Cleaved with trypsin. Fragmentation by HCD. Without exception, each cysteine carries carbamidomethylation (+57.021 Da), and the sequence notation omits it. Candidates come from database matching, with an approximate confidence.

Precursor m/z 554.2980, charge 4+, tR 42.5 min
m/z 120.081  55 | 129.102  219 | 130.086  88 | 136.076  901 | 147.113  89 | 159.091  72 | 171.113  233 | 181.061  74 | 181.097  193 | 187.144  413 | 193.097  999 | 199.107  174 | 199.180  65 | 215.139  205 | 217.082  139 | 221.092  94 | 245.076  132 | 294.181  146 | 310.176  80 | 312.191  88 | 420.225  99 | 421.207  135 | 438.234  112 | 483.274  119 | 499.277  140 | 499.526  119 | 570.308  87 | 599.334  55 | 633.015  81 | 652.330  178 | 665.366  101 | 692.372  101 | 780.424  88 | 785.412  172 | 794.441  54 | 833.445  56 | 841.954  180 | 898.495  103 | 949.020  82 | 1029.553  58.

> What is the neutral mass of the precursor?
In daltons, 2213.163, from (m/z − 1.00728) × 4.

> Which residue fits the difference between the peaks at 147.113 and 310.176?
They sit 163.063 apart, and that matches tyrosine (Y) (residue mass 163.063).

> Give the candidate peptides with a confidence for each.
GYPTLLWFRDGKKVDQYK [0.99]

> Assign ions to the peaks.
147.113 → y1
310.176 → y2
438.234 → y3
652.330 → y5
780.424 → y6
483.274 → y8++
692.372 → y11++
785.412 → y12++
841.954 → y13++
898.495 → y14++
599.334 → y14+++
949.020 → y15++
633.015 → y15+++
665.366 → y16+++
499.277 → y16++++
221.092 → b2
129.102 → y1-H2O
130.086 → y1-NH3
420.225 → y3-H2O
421.207 → y3-NH3
833.445 → y13-NH3++
193.097 → a2
171.113 → PT-CO internal
181.097 → PT-H2O internal
187.144 → TL-CO internal
199.107 → PT internal
215.139 → TL internal
294.181 → PTL-H2O internal
312.191 → PTL internal
120.081 → imm(F)
136.076 → imm(Y)
159.091 → imm(W)
499.526 → y16++++ M+1